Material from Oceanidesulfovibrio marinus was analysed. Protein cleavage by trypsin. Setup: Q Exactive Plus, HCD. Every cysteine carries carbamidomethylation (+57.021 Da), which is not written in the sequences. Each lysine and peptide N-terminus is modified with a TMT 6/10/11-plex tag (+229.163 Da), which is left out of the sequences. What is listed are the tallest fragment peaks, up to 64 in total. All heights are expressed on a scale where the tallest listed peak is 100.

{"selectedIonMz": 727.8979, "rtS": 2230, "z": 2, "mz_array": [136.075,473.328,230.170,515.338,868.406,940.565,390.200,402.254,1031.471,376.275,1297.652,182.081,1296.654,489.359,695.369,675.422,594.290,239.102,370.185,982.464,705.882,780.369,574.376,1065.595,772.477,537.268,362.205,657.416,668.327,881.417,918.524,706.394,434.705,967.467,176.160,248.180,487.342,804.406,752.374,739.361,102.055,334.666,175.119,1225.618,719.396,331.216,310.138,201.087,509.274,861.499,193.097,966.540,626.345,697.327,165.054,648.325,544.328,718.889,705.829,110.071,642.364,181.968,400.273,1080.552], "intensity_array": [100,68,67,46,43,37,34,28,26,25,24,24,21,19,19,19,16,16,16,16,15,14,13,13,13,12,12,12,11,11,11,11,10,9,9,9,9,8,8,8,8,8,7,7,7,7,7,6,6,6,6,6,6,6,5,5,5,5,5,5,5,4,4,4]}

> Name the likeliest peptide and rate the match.
1) CFGWTTPK - 99%

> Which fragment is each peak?
473.328 is y2; 230.170 is intact tag; 390.200 is b1; 376.275 is y1; 675.422 is y4; 594.290 is b3; 982.464 is b6; 780.369 is b4; 574.376 is y3; 1065.595 is y7; 537.268 is b2; 362.205 is a1; 657.416 is y4-18; 881.417 is b5; 918.524 is y6; 752.374 is a4; 719.396 is prec-18^2 13C; 509.274 is a2; 861.499 is y5; 718.889 is prec-18^2

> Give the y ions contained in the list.
y1, y2, y3, y4, y5, y6 and y7.

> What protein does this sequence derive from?
Formate dehydrogenase-N subunit alpha (fdnG, A0ABX6NIA5), residues 966 to 973.

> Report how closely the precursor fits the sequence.
Error in ppm: +1.3 (calculated m/z 727.8970).

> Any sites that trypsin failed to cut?
No missed sites.